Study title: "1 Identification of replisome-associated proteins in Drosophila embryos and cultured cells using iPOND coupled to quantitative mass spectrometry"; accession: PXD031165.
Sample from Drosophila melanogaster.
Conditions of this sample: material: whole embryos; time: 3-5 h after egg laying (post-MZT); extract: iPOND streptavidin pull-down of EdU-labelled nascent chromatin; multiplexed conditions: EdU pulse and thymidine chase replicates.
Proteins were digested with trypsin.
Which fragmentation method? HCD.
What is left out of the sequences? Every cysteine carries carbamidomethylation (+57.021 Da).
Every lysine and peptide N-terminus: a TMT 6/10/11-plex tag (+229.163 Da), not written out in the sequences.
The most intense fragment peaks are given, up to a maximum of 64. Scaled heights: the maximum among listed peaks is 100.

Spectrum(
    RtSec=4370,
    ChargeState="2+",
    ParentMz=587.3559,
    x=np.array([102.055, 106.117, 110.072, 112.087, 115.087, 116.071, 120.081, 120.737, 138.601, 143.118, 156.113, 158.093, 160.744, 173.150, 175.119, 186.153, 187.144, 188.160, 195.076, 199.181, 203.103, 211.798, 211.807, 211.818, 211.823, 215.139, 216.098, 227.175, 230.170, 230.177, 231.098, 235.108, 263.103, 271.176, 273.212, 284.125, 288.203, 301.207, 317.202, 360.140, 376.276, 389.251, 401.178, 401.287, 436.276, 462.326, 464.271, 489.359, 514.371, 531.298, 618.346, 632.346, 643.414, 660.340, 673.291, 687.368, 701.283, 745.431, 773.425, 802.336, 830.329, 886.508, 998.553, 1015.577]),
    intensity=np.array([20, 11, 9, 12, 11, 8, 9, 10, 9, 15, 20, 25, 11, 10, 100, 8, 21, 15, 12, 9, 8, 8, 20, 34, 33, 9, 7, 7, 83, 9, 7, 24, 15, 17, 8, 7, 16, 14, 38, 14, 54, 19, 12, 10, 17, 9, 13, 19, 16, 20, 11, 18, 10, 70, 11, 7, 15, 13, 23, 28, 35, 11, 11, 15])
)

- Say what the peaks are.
  y1 +R at 175.119, y2 +L at 288.203, y3 +L at 401.287, y4 +I at 514.371, y5 +E at 643.414, b1 +A at 301.207, b3 +TE at 531.298, b4 +E at 660.340, b5 +I at 773.425, b6 +L at 886.508, y1-NH3 at 158.093, y2-NH3 at 271.176, a1 at 273.212, a4 at 632.346, a5 at 745.431, internal-TEE at 360.140, imm E at 102.055, imm R-NH3 at 112.087, cleaved tag at 230.170

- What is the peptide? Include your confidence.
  {"ATEEILLR": "99%"}

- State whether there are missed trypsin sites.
  There are none.

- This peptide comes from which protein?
  SWI/SNF-related matrix-associated actin-dependent regulator of chromatin subfamily A-like protein 1 (Marcal1, Q9VMX6), residues 504 to 511.